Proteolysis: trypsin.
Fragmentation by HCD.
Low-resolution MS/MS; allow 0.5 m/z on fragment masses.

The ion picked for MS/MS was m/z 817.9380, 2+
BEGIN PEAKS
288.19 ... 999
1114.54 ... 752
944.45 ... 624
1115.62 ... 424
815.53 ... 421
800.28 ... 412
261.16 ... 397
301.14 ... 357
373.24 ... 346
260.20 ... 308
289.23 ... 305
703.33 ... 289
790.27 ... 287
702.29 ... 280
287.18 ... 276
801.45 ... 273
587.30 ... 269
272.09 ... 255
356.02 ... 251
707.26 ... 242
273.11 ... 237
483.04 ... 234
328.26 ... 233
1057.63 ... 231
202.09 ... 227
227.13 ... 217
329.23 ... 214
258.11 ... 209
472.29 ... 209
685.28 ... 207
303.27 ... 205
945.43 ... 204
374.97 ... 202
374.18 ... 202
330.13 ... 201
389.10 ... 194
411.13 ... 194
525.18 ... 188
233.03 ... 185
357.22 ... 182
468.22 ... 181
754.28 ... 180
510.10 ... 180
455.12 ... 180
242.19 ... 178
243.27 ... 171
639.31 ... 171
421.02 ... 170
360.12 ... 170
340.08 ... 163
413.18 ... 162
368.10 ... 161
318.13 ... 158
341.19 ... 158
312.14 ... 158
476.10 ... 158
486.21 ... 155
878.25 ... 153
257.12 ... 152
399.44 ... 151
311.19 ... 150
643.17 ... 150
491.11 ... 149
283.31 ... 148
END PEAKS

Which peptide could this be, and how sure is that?
TANSFGIEIDDVLLK (0.99)

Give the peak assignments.
ion	m/z
y2	260.20
y3	373.24
y4	472.29
y5	587.30
y6	702.29
y7	815.53
y8	944.45
y9	1057.63
y10	1114.54
b3	287.18
y2-H2O	242.19
y6-NH3	685.28
b4-H2O	356.02
y8+i	945.43
y10+i	1115.62